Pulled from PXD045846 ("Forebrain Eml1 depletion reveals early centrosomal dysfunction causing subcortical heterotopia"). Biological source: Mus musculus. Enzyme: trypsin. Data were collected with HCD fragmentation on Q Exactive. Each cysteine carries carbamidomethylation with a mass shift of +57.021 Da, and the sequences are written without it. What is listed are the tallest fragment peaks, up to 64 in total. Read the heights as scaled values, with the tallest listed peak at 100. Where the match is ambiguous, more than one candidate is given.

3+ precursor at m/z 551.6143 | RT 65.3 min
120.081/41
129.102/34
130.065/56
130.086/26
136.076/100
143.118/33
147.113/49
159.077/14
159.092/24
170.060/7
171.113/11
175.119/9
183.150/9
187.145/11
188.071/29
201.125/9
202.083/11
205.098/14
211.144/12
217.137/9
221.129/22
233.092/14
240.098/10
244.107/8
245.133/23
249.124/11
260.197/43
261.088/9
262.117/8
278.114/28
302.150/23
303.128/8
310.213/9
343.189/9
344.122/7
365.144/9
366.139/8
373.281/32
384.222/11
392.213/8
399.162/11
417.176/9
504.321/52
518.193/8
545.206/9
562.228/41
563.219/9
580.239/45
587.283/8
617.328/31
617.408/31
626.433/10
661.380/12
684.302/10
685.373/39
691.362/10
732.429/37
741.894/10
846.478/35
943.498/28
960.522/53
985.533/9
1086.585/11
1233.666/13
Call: YNSNTLNNDIMLIK [very high]
Chemical formula: C71H117N19O24S; Precursor mass error: -1.7 ppm; Bonds covered: 11 of 13; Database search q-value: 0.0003; Taxon: Bos taurus; Order taken from the database: Y1-N2, N4-T5
Peak labels:
120.081/41 n/a
129.102/34 y1-H2O
130.065/56 n/a
130.086/26 y1-NH3
136.076/100 imm(Y)
143.118/33 n/a
147.113/49 y1
159.077/14 n/a
159.092/24 n/a
170.060/7 n/a
171.113/11 n/a
175.119/9 n/a
183.150/9 n/a
187.145/11 y3++
188.071/29 n/a
201.125/9 n/a
202.083/11 int(NS)
205.098/14 n/a
211.144/12 n/a
217.137/9 int(IM-CO)
221.129/22 n/a
233.092/14 n/a
240.098/10 n/a
244.107/8 n/a
245.133/23 int(IM)
249.124/11 n/a
260.197/43 y2
261.088/9 b2-NH3
262.117/8 n/a
278.114/28 b2
302.150/23 n/a
303.128/8 int(SNT)
310.213/9 n/a
343.189/9 n/a
344.122/7 int(NND)
365.144/9 b3
366.139/8 n/a
373.281/32 y3
384.222/11 n/a
392.213/8 n/a
399.162/11 n/a
417.176/9 int(NSNT)
504.321/52 y4
518.193/8 n/a
545.206/9 n/a
562.228/41 b5-H2O
563.219/9 b5-NH3
580.239/45 b5
587.283/8 n/a
617.328/31 n/a
617.408/31 y5
626.433/10 n/a
661.380/12 n/a
684.302/10 n/a
685.373/39 n/a
691.362/10 n/a
732.429/37 y6
741.894/10 n/a
846.478/35 y7
943.498/28 y8-NH3
960.522/53 y8
985.533/9 n/a
1086.585/11 n/a
1233.666/13 n/a